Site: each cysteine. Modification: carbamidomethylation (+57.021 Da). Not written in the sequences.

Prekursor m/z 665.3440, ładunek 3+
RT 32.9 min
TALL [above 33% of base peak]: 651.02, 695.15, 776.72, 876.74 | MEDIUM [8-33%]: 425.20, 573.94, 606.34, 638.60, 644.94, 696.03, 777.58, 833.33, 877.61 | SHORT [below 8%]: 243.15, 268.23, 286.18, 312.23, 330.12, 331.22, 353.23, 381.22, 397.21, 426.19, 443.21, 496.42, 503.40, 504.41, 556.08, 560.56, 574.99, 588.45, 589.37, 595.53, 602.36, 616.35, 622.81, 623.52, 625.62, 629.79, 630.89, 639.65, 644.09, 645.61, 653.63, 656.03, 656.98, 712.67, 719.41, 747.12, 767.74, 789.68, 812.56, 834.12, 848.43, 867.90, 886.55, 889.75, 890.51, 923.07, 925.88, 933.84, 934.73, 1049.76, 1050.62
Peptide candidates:
* [Delta:H(2)C(2)]-TDSLYIEGVSERDVRTK (fairly confident, 85%)
Modifications: an acetaldehyde adduct on the N-terminus | Monoisotopic mass: 1993.0116 Da | Precursor error: -0.7 ppm | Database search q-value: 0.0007 | Protein: DNA-directed RNA polymerase subunit epsilon (rpoY, O31718) | Position in protein: 20-36 | Residues whose order the peaks leave open: T1-D2, G8-D13, V14-K17
Identified fragments:
776.72,y(13)++
876.74,y(15)++
695.15,y(12)++
833.33,y(14)++
638.60,y(11)++
425.20,b(4)-H2O
573.94,y(10)++
606.34,b(5)
503.40,y(4)
330.12,b(3)
443.21,b(4)
243.15,b(2)
312.23,b(3)-H2O
504.41,y(4) M+1
426.19,b(4)-H2O M+1

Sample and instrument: Taxon: Bacillus subtilis subsp. subtilis str. 168. The sample: strain: 168 trp+; material: cells (intracellular proteins); extract: Lys-C digest; method: LTQ Orbitrap Elite, CID. Fragmented using CID. Fragment tolerance: 0.5 m/z.